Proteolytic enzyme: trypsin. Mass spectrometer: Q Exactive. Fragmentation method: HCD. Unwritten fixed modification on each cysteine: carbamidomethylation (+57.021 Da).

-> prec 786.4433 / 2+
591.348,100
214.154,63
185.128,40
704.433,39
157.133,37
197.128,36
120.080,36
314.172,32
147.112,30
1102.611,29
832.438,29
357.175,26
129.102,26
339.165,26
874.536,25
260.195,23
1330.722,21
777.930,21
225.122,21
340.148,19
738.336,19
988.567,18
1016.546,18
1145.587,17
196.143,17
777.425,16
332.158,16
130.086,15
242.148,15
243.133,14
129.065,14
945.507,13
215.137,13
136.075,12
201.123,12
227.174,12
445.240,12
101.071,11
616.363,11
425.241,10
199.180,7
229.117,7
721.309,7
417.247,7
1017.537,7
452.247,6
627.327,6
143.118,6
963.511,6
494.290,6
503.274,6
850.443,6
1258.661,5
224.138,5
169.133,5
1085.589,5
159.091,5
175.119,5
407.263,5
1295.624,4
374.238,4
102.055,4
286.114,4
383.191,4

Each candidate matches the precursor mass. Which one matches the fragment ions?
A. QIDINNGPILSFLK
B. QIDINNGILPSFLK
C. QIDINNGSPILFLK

(B)
The counts of b and y ions that match are 10 for A, 12 for B and 9 for C.

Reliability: secure
Interpreted peaks:
a1	101.071
immonium F	120.080
y1-H2O	129.102
y1-NH3	130.086
y1	147.112
internal-IL-CO	199.180
internal-ID-CO	201.123
a2	214.154
b2-H2O	224.138
b2-NH3	225.122
internal-IL	227.174
internal-ID	229.117
b2	242.148
y2	260.195
internal-NNG	286.114
internal-PSF	332.158
b3-H2O	339.165
b3-NH3	340.148
b3	357.175
y3	407.263
internal-LPSF	445.240
b4-H2O	452.247
y4	494.290
y5	591.348
y6	704.433
b7-NH3	738.336
parent-H2O^2	777.425
parent-NH3^2	777.930
b8-H2O	850.443
y8	874.536
b9-H2O	963.511
y9	988.567
y10-NH3	1085.589
y10	1102.611
y12	1330.722
Probable second peptide in the scan: AIEIEALSEIENLK [z=2] - b2 185.128, b3 314.172, y3 374.238, y5 616.363, b6 627.327, y7 832.438